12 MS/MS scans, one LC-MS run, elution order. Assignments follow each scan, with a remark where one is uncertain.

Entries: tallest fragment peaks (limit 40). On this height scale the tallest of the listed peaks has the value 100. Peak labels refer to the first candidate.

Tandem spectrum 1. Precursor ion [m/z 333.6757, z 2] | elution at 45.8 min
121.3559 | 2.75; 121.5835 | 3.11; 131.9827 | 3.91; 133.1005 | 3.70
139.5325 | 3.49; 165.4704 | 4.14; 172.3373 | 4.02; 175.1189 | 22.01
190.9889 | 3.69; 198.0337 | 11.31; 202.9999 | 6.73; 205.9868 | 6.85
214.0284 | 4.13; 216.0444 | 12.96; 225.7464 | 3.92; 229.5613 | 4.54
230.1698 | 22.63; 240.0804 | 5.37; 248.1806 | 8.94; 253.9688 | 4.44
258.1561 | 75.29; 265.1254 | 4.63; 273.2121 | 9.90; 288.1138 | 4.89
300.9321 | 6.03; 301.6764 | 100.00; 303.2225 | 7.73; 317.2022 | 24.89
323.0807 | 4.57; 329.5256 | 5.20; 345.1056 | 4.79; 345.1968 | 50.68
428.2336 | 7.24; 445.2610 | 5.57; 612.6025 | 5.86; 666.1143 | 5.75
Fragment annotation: nothing assigned
Peptide call: unidentified

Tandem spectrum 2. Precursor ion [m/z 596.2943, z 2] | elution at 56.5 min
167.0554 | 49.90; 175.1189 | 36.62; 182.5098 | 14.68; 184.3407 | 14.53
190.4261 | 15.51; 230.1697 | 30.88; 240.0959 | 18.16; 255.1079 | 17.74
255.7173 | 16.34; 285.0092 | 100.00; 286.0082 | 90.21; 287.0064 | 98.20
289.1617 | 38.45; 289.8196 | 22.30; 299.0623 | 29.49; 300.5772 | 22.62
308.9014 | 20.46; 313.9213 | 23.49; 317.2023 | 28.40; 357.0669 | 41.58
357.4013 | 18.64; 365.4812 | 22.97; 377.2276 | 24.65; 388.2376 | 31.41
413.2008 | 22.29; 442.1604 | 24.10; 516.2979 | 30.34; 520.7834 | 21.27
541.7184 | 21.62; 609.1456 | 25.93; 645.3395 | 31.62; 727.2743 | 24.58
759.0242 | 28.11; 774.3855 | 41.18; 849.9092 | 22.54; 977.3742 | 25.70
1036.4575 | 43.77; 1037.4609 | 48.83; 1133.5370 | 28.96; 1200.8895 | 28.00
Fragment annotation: 175.1189: y1, 289.1617: y2, 317.2023: b1, 388.2376: b2, 516.2979: b3, 645.3395: b4, 774.3855: b5, 230.1697: cleaved tag
Peptide call: [TMT6plex]-SAQEEENR
Confidence: fairly high

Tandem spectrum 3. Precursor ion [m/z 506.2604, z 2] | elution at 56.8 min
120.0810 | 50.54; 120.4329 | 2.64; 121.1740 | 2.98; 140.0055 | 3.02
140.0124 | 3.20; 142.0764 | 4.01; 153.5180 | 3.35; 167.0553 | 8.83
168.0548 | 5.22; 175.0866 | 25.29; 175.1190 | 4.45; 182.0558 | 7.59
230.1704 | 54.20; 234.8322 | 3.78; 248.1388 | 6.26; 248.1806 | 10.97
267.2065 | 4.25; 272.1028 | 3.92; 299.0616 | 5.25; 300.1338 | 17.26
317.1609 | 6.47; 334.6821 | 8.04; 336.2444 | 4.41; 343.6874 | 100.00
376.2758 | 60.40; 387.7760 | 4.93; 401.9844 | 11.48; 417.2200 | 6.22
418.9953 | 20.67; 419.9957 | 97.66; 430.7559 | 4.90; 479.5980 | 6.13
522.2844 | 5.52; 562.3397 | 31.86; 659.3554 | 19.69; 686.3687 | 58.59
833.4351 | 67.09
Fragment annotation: nothing assigned
Peptide call: no confident match

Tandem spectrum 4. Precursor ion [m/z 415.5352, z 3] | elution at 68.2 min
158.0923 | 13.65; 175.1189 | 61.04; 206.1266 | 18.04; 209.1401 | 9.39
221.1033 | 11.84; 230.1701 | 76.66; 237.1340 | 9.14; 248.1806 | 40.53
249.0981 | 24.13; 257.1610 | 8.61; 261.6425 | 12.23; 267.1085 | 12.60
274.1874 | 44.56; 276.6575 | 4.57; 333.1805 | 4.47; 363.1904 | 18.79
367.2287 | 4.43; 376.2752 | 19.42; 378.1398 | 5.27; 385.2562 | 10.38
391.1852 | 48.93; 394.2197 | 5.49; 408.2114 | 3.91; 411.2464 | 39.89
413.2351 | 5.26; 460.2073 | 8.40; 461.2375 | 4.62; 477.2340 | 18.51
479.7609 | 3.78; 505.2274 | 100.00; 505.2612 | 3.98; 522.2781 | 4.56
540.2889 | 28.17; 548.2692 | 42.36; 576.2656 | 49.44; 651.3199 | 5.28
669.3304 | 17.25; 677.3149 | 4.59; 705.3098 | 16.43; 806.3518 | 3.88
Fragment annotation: nothing assigned
Peptide call: unknown

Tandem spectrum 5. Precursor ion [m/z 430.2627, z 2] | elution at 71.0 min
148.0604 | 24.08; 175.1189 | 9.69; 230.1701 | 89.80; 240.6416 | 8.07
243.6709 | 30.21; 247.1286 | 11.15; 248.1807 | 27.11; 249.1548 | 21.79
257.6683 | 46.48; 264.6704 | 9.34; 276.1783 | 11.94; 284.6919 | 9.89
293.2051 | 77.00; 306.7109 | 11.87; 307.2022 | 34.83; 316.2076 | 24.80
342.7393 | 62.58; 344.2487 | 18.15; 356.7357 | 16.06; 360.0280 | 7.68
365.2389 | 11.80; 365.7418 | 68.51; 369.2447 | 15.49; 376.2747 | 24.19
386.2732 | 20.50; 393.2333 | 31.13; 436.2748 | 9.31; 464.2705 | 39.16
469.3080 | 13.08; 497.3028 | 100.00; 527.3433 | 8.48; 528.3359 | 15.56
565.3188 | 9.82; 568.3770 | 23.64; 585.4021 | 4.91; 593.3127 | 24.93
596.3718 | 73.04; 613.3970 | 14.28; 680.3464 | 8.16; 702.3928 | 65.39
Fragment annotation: nothing assigned
Peptide call: not identified

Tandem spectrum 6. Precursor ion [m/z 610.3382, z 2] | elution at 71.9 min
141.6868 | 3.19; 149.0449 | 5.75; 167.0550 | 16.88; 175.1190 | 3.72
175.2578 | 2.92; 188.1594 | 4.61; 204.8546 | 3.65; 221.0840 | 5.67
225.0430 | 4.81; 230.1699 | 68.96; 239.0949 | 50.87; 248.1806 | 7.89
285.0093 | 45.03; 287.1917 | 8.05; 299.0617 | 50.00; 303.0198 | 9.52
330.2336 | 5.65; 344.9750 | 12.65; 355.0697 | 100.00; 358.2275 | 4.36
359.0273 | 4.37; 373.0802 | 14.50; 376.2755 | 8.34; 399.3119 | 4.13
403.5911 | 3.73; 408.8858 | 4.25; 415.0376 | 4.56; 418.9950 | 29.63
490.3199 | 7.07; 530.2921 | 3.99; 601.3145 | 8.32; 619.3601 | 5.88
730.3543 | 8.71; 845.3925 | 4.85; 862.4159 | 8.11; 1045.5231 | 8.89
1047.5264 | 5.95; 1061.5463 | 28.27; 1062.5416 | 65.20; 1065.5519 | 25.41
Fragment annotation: 376.2755: y1, 490.3199: y2, 619.3601: y3, 287.1917: b1, 358.2275: b2, 601.3145: b5, 730.3543: b6, 330.2336: a2, 230.1699: cleaved tag
Peptide call: [TMT6plex]-GAGGEENK[TMT6plex]
Confidence: medium

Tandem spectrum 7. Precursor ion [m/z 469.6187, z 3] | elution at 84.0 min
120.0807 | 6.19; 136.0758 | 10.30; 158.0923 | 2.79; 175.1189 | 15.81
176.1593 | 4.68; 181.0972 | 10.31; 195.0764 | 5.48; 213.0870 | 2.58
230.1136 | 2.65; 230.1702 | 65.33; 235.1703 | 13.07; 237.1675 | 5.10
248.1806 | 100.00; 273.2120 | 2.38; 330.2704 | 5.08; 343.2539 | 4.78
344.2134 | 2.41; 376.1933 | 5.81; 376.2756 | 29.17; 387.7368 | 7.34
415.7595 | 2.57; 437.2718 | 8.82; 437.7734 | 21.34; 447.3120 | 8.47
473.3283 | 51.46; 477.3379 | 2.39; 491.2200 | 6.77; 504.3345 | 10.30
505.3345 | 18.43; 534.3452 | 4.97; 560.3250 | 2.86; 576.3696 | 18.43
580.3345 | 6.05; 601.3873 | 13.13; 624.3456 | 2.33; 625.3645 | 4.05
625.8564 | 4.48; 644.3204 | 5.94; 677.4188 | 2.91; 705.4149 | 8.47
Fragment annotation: nothing assigned
Peptide call: unknown

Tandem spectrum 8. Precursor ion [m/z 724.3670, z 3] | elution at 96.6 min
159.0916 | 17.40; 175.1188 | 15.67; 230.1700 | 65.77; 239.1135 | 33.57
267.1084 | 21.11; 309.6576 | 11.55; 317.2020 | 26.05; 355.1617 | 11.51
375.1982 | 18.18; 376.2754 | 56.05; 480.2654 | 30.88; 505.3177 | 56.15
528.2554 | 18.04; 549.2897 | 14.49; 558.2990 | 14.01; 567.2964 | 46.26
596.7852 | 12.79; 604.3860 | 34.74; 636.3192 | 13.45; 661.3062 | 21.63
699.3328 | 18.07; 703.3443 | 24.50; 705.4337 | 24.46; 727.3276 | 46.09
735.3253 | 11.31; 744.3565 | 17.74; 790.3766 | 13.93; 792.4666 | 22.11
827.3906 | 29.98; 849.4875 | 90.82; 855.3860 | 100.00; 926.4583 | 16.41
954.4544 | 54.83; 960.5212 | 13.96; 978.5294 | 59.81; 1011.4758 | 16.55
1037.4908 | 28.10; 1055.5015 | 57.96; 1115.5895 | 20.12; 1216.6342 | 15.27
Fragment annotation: nothing assigned
Peptide call: no peptide assigned

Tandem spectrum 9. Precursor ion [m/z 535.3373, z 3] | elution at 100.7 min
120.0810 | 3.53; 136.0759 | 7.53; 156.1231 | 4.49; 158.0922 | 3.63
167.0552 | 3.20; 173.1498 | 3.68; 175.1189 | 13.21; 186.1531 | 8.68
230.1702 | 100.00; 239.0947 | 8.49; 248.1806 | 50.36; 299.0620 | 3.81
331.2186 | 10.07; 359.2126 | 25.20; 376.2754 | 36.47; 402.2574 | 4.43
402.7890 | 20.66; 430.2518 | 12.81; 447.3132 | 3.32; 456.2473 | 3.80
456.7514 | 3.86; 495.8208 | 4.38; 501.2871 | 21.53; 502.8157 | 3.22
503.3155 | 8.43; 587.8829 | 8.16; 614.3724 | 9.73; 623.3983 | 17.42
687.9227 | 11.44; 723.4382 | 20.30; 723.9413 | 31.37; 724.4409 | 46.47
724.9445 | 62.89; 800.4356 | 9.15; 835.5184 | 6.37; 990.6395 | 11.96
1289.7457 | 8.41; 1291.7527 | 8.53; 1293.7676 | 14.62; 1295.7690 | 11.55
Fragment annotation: 376.2754: y1, 447.3132: y2, 402.7890: y3++, 587.8829: y7++, 623.3983: y8++, 359.2126: b1, 430.2518: b2, 800.4356: b6, 331.2186: a1, 402.2574: a2, 230.1702: cleaved tag
Peptide call: [TMT6plex]-EAELGAK[TMT6plex]AK[TMT6plex]
Confidence: medium

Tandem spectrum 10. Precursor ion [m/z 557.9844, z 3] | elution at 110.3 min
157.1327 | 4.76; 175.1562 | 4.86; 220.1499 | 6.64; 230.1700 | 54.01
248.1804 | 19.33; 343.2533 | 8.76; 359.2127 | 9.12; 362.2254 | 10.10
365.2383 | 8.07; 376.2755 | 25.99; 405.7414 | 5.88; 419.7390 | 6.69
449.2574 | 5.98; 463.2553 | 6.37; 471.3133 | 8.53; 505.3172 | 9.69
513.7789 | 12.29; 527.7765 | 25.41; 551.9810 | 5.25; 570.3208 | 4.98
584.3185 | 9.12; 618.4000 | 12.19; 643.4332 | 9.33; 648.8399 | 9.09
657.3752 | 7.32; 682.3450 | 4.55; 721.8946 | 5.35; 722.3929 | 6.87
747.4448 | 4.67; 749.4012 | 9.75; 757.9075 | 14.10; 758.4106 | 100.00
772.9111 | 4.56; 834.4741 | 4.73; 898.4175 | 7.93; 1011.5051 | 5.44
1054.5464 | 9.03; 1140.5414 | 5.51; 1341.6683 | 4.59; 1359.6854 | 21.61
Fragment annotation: nothing assigned
Peptide call: unidentified

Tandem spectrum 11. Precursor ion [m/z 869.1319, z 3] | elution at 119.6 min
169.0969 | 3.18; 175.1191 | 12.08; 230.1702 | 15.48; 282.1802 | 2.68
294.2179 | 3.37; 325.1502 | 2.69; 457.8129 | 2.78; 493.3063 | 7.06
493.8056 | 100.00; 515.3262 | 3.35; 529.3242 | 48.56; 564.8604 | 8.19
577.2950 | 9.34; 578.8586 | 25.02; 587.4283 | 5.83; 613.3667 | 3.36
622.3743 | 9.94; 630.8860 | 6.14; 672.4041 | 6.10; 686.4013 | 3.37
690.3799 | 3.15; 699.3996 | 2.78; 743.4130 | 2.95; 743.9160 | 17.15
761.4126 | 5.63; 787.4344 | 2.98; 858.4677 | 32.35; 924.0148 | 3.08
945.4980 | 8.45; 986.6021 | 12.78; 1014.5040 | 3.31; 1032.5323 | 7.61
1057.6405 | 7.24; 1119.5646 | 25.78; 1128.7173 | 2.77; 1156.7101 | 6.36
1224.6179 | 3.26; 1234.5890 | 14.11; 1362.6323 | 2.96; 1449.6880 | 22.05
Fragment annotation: nothing assigned
Peptide call: unknown

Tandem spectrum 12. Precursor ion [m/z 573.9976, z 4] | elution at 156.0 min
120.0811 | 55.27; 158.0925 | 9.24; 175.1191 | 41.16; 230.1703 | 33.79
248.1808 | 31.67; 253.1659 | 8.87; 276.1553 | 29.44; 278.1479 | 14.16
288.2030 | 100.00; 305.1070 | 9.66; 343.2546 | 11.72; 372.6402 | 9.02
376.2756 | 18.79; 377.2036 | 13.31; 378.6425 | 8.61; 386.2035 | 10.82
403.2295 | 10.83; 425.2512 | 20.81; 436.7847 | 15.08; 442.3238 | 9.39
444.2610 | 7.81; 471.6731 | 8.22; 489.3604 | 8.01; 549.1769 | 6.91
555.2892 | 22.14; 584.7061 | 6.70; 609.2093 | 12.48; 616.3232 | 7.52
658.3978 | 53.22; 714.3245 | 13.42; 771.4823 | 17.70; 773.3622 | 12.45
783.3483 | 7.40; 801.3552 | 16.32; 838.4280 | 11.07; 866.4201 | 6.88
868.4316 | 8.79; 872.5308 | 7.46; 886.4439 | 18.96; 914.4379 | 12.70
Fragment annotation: nothing assigned
Peptide call: not identified

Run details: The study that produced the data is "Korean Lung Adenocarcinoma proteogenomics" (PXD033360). The sample analysed here came from Homo sapiens. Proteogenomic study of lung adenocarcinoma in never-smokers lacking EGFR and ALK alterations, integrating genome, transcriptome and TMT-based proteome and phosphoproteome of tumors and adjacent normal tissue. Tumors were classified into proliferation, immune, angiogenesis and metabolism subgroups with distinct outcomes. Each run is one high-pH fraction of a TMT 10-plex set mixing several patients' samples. Sample conditions: material: lung tissue; clinical group: never-smoker lung adenocarcinoma without EGFR or ALK alteration; extract: tryptic peptides, high-pH reversed-phase fraction, global proteome; fraction: 19. Digestion protease: trypsin. Instrument: Q Exactive (fragmentation by HCD).